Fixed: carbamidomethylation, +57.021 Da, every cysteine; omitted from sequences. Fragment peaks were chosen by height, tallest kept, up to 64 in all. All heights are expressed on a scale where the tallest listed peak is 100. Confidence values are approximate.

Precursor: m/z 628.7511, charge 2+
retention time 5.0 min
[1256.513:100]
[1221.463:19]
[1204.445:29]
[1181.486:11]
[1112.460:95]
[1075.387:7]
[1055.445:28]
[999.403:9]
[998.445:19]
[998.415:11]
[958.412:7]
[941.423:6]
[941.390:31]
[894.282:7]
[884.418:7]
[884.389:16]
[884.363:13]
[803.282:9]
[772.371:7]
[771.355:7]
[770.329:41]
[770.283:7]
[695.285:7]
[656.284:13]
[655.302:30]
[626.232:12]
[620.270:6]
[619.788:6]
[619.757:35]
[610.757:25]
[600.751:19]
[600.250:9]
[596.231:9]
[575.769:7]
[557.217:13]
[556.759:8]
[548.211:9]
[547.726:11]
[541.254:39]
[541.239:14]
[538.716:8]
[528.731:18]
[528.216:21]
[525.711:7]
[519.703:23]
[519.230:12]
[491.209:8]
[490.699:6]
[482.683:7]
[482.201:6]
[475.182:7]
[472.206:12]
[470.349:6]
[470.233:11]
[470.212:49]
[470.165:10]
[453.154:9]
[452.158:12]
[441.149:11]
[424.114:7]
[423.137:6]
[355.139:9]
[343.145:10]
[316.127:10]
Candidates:
  GSGGGGNDNACYK, probability 0.99
Mods: only the fixed ones | Share of listed intensity explained: 55% | Cleavages seen: 10 of 12 | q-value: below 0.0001 | Stretches of unproven order: C11-K13
Ions assigned:
| m/z | ion |
|---|---|
| 1256.513 | precursor |
| 1112.460 | y11 |
| 470.212 | y3 |
| 770.329 | y6 |
| 619.757 | precursor-H2O++ |
| 941.390 | y8 |
| 655.302 | y5 |
| 1055.445 | y10 |
| 519.703 | y10-NH3++ |
| 528.216 | y10++ |
| 541.239 | y4 |
| 884.363 | y7 |
| 547.726 | y11-H2O++ |
| 998.415 | y9 |
| 1181.486 | y12-H2O |
| 470.165 | b7-NH3 |
| 316.127 | b5 |
| 355.139 | b6-H2O |
| 548.211 | y11-NH3++ |
| 600.250 | y12++ |
| 770.283 | b10-NH3 |
| 490.699 | y9-H2O++ |

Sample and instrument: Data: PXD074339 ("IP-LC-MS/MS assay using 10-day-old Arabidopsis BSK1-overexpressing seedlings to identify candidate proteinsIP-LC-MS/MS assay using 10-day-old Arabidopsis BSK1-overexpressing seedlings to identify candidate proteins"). Species: Arabidopsis thaliana. Recorded for this sample: material: seedlings; time: 10 days; extract: anti-GFP immunoprecipitation. The digestion used trypsin. The instrument was timsTOF Pro, and the fragmentation method was CID.